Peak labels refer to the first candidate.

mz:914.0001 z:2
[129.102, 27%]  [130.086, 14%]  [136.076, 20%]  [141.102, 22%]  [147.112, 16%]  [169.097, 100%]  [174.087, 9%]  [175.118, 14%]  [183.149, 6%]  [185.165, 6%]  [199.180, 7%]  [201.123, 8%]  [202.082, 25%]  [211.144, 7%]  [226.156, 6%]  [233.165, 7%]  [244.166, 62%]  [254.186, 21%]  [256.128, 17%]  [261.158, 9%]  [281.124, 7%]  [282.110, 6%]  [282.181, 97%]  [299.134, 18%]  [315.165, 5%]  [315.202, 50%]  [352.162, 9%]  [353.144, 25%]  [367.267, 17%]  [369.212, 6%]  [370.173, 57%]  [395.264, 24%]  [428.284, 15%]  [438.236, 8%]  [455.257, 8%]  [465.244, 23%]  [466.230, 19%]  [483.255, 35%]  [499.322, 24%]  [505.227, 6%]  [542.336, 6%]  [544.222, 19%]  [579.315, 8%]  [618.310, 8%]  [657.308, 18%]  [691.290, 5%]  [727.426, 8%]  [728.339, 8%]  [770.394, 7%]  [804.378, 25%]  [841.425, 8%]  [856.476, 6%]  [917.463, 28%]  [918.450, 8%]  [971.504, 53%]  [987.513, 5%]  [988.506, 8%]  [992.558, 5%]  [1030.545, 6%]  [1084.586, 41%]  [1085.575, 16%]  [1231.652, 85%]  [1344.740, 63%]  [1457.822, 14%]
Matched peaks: y1 = 147.112, y2 = 244.166, y3 = 315.202, y4 = 428.284, y5 = 499.322, y7 = 727.426, y10 = 1084.586, y11 = 1231.652, y12 = 1344.740, y13 = 1457.822, b2 = 202.082, b3 = 299.134, b4 = 370.173, b5 = 483.255, y1-H2O = 129.102, y1-NH3 = 130.086, y2-H2O = 226.156, b3-H2O = 281.124, b3-NH3 = 282.110, b4-H2O = 352.162, b4-NH3 = 353.144, b5-H2O = 465.244, b5-NH3 = 466.230, b6-NH3 = 579.315, a2 = 174.087, a5 = 455.257, int PA-CO = 141.102, int PA = 169.097, int IF-CO = 233.165, int SPA = 256.128, int IF = 261.158, int PAI = 282.181, int SPAI = 369.212, int PAII = 395.264, int FIDE = 505.227, int PAIIF = 542.336
Hits:
1. NSPAIIFIDELDAIAPK 99%
Mods: none
Precursor mass error: +1.7 ppm
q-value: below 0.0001
Protein match: ATPase AAA-type core domain-containing protein (DPMN_084468, A0A9D4BJE8)
Position in protein: 22-38

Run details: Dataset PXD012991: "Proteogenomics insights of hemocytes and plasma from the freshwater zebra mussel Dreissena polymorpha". The material is from Dreissena polymorpha. Peptides were produced with trypsin as the protease. Which instrument? Q Exactive.